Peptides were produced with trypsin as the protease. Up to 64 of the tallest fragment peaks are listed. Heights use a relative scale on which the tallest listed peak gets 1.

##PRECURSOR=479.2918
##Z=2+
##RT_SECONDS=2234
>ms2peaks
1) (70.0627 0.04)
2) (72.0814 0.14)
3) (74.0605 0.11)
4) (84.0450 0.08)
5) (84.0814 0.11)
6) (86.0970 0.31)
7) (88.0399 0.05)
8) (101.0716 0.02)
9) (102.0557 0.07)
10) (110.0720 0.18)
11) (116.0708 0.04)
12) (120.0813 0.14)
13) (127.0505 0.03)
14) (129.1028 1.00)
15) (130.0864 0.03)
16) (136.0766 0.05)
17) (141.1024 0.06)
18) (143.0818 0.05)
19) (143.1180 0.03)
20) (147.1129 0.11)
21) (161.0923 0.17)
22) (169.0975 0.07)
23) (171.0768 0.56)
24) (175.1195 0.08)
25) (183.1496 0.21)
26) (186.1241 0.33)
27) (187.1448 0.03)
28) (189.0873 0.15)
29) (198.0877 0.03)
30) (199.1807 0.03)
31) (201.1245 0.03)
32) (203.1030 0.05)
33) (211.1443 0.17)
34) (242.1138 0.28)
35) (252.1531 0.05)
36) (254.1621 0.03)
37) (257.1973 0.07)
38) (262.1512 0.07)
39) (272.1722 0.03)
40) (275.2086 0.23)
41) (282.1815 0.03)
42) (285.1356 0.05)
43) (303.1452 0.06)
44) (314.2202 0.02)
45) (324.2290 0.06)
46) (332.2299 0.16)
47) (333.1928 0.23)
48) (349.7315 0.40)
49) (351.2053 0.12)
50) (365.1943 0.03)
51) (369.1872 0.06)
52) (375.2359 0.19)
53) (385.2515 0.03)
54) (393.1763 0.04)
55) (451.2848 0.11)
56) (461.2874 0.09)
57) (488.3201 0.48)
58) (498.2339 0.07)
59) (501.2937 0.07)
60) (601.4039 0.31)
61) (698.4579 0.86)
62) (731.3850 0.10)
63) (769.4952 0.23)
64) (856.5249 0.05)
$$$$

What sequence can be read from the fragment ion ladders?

The precursor m/z of 479.2918 at charge 2+ translates to a neutral mass of 956.569 Da.

We read the y series from the C-terminus, starting from water plus a proton (19.018):
y1 175.1195: +156.1017 = R
y2 262.1512: +87.0317 = S
y3 375.2359: +113.0847 = L/I
y4 488.3201: +113.0842 = L/I
y5 601.4039: +113.0838 = L/I
y6 698.4579: +97.0540 = P
y7 769.4952: +71.0373 = A
y8 856.5249: +87.0297 = S
Last y ion to whole peptide (MH+): 101.05 = T

The peptide matched here is TSAPLLISR; its mass is calculated as 956.565 Da. Telling L from I takes more than these masses.

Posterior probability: 99%
Peak labels:
74.0605  a1
86.0970  imm L/I
141.1024  int(AP-CO)
161.0923  a2
169.0975  int(AP)
171.0768  b2-H2O
175.1195  y1
183.1496  int(PL-CO)
189.0873  b2
201.1245  int(IS)
211.1443  int(PL)
242.1138  b3-H2O
262.1512  y2
282.1815  int(APL)
324.2290  int(PLL)
349.7315  y6^2
375.2359  y3
385.2515  y7^2
488.3201  y4
601.4039  y5
698.4579  y6
769.4952  y7
856.5249  y8